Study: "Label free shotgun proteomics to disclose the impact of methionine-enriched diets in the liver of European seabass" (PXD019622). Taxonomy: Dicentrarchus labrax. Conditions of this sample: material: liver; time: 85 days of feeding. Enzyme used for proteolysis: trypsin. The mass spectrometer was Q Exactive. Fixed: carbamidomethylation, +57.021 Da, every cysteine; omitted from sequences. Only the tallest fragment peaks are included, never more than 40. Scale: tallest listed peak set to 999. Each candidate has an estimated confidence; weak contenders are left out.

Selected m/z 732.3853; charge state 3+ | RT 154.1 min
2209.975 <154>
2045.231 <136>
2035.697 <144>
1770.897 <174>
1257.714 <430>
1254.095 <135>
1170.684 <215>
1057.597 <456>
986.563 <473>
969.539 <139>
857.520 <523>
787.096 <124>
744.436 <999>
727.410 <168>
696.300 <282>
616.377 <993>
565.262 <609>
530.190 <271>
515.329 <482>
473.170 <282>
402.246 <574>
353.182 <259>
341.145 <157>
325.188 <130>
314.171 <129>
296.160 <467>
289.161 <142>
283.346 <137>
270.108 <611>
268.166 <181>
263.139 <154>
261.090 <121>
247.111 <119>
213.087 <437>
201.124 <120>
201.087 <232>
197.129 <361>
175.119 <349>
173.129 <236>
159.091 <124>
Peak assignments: 175.12 [y1+ +R]; 289.16 [y2+ +N]; 402.25 [y3+ +L]; 515.33 [y4+ +I]; 616.38 [y5+ +T]; 744.44 [y6+ +Q]; 857.52 [y7+ +L]; 986.56 [y8+ +E]; 1057.60 [y9+ +A]; 1170.68 [y10+ +L]; 1257.71 [y11+ +S]; 296.16 [b3+ +[Gln->pyro-Glu]-QLA]; 353.18 [b4+ +G]; 565.26 [b6+ +PD]; 696.30 [b7+ +M]; 727.41 [y6-NH3+]; 969.54 [y8-NH3+]; 197.13 [a2+]; 268.17 [a3+]; 325.19 [a4+]; 173.13 [internal-IS-CO]; 201.09 [internal-AE]; 201.12 [internal-IS]; 213.09 [internal-PD]; 261.09 [internal-ME]; 270.11 [internal-GPD]; 314.17 [internal-LAE]; 341.15 [internal-AGPD]; 473.17 [internal-PDME]
Match: [Gln->pyro-Glu]-QLAGPDMEISLAELQTILNR
Confidence: 0.99
Modified residues: cyclisation to pyroglutamate on the N-terminus
Formula: C95H159N25O32S
Calculated mass: 2194.1304 Da
Share of listed intensity explained: 86%
Protein match: Calpain-1 catalytic subunit (capn1, A0A8C4HFM4)